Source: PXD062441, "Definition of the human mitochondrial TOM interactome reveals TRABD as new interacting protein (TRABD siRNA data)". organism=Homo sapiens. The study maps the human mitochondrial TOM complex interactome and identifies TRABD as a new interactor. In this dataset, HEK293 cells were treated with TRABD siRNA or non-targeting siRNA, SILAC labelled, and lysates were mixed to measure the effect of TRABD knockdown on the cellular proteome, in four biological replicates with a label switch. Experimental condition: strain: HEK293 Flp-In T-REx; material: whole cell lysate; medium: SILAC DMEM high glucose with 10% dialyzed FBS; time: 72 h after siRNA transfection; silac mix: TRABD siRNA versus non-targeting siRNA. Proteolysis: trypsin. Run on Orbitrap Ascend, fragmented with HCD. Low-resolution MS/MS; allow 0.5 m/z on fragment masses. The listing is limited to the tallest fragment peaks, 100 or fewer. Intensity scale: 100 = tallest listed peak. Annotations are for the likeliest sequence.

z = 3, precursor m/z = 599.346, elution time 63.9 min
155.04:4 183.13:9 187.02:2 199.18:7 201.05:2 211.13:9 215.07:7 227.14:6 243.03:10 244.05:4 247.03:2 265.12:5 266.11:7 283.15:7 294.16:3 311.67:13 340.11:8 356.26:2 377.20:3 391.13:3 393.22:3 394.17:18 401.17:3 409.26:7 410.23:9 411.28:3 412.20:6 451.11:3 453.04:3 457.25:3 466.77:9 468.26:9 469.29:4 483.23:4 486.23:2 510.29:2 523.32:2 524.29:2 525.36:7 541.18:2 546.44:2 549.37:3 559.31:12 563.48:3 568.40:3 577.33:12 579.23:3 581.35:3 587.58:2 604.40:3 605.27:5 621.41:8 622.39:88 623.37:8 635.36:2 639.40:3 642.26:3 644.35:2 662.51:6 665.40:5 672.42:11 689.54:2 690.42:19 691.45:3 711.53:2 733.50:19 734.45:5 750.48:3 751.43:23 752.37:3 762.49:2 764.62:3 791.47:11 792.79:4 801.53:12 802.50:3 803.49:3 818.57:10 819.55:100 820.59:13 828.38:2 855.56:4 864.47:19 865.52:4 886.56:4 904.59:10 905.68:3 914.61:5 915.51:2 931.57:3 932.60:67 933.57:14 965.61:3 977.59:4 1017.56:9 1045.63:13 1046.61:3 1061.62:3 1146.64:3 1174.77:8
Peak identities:
y1	155.04
y2	283.15
y3	412.20
y4	525.36
y5	622.39
y5 2+	311.67
y6	751.43
y7	864.47
y8	977.59
b2	243.03
b3	409.26
b5	577.33
b6	690.42
b7	819.55
b7 2+	410.23
b8	932.60
b8 2+	466.77
b9	1045.63
b9 2+	523.32
b10	1174.77
y3-H2O	394.17
y5-H2O	604.40
y6-H2O	733.50
b5-H2O	559.31
b6-H2O	672.42
b7-H2O	801.53
y5 isotope	623.37
b6 isotope	691.45
y6 isotope	752.37
b7-H2O isotope	802.50
b7 isotope	820.59
y7 isotope	865.52
b8 isotope	933.57
b9 isotope	1046.61
Top hit: EIR(+10)PALELLEPIEQK(+8) (prob. 0.99)
PTMs: a heavy SILAC label on R3 and a heavy SILAC label on K15 | Explained intensity: 67% | Bond coverage: 12 of 14